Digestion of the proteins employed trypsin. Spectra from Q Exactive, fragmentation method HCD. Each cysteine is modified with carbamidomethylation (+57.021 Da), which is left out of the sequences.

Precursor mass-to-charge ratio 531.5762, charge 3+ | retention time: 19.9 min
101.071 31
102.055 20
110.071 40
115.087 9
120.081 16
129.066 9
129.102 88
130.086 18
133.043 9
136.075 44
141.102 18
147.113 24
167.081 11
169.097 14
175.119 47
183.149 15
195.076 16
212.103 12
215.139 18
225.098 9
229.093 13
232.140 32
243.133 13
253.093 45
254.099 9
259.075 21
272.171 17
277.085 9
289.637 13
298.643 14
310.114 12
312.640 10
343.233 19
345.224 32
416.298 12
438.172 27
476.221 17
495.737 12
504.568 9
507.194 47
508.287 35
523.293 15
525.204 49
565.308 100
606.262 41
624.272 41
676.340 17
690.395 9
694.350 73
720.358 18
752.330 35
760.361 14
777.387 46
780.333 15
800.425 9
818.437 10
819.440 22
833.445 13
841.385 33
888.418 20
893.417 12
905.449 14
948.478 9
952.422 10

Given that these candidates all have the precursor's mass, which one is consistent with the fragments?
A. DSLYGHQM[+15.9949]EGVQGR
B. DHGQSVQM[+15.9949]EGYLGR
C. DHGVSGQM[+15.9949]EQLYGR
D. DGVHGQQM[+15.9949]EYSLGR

B

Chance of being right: 99%
Assignments: {"101.071": "imm Q", "102.055": "imm E", "110.071": "imm H", "136.075": "imm Y", "175.119": "y1", "225.098": "a2", "232.140": "y2", "253.093": "b2", "254.099": "b5-H2O^2", "259.075": "int M[+15.9949]E-H2O", "277.085": "int M[+15.9949]E", "310.114": "b3", "312.640": "b6^2", "345.224": "y3", "438.172": "b4", "476.221": "y8-H2O^2", "507.194": "b5-H2O", "508.287": "y4", "525.204": "b5", "565.308": "y5", "606.262": "b6-H2O", "624.272": "b6", "676.340": "y6-H2O", "694.350": "y6", "752.330": "b7", "777.387": "y7-CH4SO", "841.385": "y7", "905.449": "y8-CH4SO", "952.422": "y8-NH3"}